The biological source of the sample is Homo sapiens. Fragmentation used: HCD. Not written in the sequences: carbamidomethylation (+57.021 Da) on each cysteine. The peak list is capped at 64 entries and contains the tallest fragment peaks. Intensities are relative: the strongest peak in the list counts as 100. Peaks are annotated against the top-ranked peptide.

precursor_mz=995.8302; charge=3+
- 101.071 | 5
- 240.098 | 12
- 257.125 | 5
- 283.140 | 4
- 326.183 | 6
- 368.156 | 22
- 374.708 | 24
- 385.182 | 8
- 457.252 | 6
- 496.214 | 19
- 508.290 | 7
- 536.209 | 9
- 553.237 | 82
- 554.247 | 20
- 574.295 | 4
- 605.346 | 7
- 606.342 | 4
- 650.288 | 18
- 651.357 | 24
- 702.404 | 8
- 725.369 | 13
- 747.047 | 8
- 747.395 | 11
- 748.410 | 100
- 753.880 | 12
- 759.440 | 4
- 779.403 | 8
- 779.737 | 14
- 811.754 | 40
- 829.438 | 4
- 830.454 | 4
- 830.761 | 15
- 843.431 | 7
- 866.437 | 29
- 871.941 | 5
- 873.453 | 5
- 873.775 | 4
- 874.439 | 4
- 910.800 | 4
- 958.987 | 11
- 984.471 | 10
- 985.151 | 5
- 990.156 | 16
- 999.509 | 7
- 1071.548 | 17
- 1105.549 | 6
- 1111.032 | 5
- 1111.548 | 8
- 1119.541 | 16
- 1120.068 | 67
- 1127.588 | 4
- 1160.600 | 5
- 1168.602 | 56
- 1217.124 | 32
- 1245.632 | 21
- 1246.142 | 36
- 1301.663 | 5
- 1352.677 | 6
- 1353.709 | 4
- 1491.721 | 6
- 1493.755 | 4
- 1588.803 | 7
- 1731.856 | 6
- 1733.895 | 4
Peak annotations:
ion	m/z
y4	457.252
y6	651.357
y6²⁺	326.183
y7	748.410
y7²⁺	374.708
y10	999.509
y13	1352.677
y14²⁺	725.369
y15²⁺	753.880
y17	1731.856
y17²⁺	866.437
y19²⁺	958.987
y21²⁺	1071.548
y22²⁺	1120.068
y23²⁺	1168.602
y24²⁺	1217.124
y25²⁺	1245.632
y26³⁺	873.453
b2	240.098
b3	368.156
b4	496.214
b5	553.237
b6	650.288
b22²⁺	1119.541
b5-NH3	536.209
b22-NH3²⁺	1111.032
precursor-NH3³⁺	990.156
int(QQ)	257.125
int(QGP)	283.140
int(QQQ)	385.182
int(PPQGK)	508.290
int(PPPPQG)	574.295
imm. Q	101.071
y25²⁺+i	1246.142
Call: (-17.03)-QQQQGPPPPQGKPQGPPQQGGHPPPPQGR
ID confidence: near certain
PTMs: cyclisation to pyroglutamate on the N-terminus | Elemental formula: C130H197N43O39 | Cleavages seen: 16 of 28 | Protein: Salivary acidic proline-rich phosphoprotein 1/2 (PRH1, P02810) | Protein positions: 79-107 | Organism: Homo sapiens | Order not fixed by the main ion series: Q1-Q2, P9-Q10, G11-K12, P13-Q14, P17-Q19, G20-H22, P26-R29